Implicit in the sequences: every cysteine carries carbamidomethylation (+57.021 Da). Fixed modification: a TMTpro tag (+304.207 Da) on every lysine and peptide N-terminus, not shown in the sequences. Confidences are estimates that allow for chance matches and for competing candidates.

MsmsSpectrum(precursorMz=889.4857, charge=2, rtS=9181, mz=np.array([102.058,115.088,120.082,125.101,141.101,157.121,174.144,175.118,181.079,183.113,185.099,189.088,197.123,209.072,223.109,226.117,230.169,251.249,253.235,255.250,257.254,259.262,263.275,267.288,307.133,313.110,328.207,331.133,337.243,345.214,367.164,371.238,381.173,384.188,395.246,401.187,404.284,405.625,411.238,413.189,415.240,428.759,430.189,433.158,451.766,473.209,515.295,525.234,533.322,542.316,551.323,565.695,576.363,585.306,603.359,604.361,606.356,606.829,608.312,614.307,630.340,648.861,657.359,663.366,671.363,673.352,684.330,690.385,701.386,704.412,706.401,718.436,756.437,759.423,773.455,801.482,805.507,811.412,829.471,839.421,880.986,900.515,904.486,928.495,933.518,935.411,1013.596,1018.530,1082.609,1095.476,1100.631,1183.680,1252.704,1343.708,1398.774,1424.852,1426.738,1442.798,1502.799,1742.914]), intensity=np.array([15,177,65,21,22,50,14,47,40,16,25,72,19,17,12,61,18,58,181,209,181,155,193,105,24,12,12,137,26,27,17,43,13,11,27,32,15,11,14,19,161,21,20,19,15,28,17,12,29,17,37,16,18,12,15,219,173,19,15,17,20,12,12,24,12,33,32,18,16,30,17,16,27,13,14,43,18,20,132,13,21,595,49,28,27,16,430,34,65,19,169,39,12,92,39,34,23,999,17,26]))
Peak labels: y_2 +FG at 223.109, b_1 +V at 404.284, b_2 +E at 533.322, b_3 +A at 604.361, b_5 +PQ at 829.471, b_6 +A at 900.515, b_7 +L at 1013.596, b_8 +S at 1100.631, b_10 +EN at 1343.708, b_11 +V at 1442.798, b_8-H2O at 1082.609, a_3 at 576.363, a_5 at 801.482, prec-NH3++ at 880.986, int(PQ) at 226.117, Imm-F at 120.082
Match: VEAPQALSENVLFG (0.99)
Modifications: only the fixed ones | Chemical formula: C74[13C]7H129N17[15N]2O25 | Intensity explained: 47% | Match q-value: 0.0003

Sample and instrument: Sample species: Cricetulus griseus. The digestion used trypsin. Mass spectrometer: timsTOF Pro.